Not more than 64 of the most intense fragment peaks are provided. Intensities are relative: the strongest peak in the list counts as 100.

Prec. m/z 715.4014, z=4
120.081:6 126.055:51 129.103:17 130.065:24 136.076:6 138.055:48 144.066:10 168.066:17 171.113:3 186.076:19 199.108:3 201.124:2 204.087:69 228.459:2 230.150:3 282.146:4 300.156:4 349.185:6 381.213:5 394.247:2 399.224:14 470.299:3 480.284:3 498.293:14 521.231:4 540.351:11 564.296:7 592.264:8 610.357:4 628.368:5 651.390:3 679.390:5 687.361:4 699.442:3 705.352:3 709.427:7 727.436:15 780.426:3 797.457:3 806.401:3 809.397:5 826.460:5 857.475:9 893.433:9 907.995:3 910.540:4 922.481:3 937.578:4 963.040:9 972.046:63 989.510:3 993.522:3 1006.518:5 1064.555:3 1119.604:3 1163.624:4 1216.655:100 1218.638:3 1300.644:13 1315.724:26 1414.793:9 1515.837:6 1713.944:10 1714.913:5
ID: AVEMHAAVIAAVKPLSSSSVLQEPPAKK
ID confidence: 90%
Molecular formula: C127H216N34O38S | Monoisotopic mass: 2857.5735 Da | Bond coverage: 10 of 27 | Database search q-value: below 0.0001 | Source protein: Zinc finger CCCH domain-containing protein 11A (ZC3H11A, O75152) | Protein positions: 672-699 | Residues the ladder does not order: A1-V2, M4-V8, K13-V20, Q22-E23, P24-K28
Annotated peaks:
y1-H2O+ 129.103
y7++ 399.224
y5+ 540.351
b8+ 809.397
b3+ 300.156
b3-H2O+ 282.146
y8+ 910.540
b12+ 1163.624
y7-NH3+ 780.426
y6-H2O+ 651.390
b2+ 171.113
b9+ 922.481
b10+ 993.522
y7+ 797.457
b11+ 1064.555

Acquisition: Derived from Homo sapiens. Recorded for this sample: strain: HEK-293T; material: nuclear extract; extract: mNeonGreen-Trap immunoprecipitation. Protein digestion was performed with trypsin. These are HCD spectra acquired on Orbitrap Exploris 480.